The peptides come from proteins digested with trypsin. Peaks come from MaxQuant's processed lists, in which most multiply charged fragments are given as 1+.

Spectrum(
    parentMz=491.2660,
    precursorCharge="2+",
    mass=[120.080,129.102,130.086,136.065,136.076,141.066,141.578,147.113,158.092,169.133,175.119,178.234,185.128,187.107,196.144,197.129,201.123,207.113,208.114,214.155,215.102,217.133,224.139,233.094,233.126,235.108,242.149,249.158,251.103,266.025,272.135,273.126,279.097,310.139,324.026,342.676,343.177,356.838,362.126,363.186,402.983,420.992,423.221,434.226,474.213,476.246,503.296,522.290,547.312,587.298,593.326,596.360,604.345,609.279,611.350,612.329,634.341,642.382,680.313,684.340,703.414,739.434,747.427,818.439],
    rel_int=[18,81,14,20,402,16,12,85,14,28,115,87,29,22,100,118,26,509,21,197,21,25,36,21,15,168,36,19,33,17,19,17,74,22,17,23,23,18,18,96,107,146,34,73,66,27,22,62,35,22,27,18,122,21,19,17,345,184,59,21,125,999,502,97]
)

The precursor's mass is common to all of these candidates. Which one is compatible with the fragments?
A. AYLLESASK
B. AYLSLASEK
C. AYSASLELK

Answer: B
In terms of matched b and y ions, the counts are 4 for A, 7 for B and 3 for C.

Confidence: firm
Peak labels:
y1-18 129.102
y1-17 130.086
imm. Y 136.076
y1 147.113
a2 207.113
a2+i 208.114
b2 235.108
y3 363.186
y4 434.226
y5 547.312
y6 634.341
y7 747.427